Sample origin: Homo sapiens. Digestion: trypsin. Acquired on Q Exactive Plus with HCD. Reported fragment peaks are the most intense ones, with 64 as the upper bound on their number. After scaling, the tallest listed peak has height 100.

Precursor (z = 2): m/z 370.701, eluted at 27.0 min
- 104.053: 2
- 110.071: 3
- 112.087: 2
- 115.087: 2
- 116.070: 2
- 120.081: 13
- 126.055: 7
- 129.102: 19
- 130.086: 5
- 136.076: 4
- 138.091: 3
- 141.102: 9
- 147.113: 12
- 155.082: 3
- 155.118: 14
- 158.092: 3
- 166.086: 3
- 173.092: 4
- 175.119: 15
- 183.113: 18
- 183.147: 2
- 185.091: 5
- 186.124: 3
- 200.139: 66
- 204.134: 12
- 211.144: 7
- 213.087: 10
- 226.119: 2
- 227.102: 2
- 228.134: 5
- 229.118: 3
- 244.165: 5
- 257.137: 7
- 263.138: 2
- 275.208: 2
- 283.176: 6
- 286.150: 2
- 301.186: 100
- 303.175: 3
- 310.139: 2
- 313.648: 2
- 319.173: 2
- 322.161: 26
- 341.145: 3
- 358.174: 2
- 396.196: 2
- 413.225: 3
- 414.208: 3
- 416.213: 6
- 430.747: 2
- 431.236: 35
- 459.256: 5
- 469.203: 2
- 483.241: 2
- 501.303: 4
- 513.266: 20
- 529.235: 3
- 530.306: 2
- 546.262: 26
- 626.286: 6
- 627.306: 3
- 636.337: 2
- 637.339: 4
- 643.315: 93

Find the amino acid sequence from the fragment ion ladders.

The precursor m/z of 370.701 at charge 2+ translates to a neutral mass of 739.387 Da.

y ions: C-terminus first, starting mass water plus a proton (19.018):
y1 147.113: +128.095 = K
y2 204.134: +57.021 = G
y3 301.186: +97.052 = P
y4 416.213: +115.027 = D
y5 513.266: +97.053 = P
Intact peptide (MH+) less the final y ion: 227.13 = tentatively A + R, or L/I + N, or Q + V, order unknown

What the steps support is [gap 227.13]PDPGK; they leave the rest open.

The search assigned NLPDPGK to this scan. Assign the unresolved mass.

227.13: NL, 227.127 by calculation
Calculated mass 739.386 Da; observed 739.387 Da.

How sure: almost certain
Identified fragments: {"y1-H2O+": 129.102, "y1-NH3+": 130.086, "y1+": 147.113, "y2-H2O+": 186.124, "a2+": 200.139, "y2+": 204.134, "b2+": 228.134, "y5++": 257.137, "y3-H2O+": 283.176, "y3+": 301.186, "PDP internal": 310.139, "y4+": 416.213, "y5+": 513.266}